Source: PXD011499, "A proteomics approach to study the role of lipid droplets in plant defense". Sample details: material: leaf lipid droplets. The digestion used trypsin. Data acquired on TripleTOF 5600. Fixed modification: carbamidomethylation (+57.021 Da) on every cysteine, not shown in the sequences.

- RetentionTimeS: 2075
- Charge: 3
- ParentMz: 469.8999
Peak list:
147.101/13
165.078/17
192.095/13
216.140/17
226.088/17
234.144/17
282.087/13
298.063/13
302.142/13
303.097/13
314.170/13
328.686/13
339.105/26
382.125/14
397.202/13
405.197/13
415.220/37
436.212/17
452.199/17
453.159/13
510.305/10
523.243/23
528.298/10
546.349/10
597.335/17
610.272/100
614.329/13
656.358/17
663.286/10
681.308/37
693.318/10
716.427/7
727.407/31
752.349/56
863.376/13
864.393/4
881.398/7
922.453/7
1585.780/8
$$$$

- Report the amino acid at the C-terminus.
  Residue: lysine (K).

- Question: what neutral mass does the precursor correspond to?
  The expression (m/z − 1.00728) × 3 evaluates to 1406.678 Da.

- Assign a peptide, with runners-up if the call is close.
  ITAELQAASSSDSK, probability 99%

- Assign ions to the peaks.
  234.144 is y2, 397.202 is b4-H2O, 415.220 is b4, 436.212 is y4, 510.305 is b5-H2O, 523.243 is y5, 528.298 is b5, 610.272 is y6, 656.358 is b6, 663.286 is y7-H2O, 681.308 is y7, 727.407 is b7, 752.349 is y8, 863.376 is y9-NH3

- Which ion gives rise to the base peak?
  mz=610.272; ion=y6; description=the last 6 residues (SSSDSK), charge 1+

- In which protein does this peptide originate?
  Beta carbonic anhydrase 2, chloroplastic (BCA2, P42737), residues 106 to 119; the same sequence is also encoded elsewhere (other genes: 5).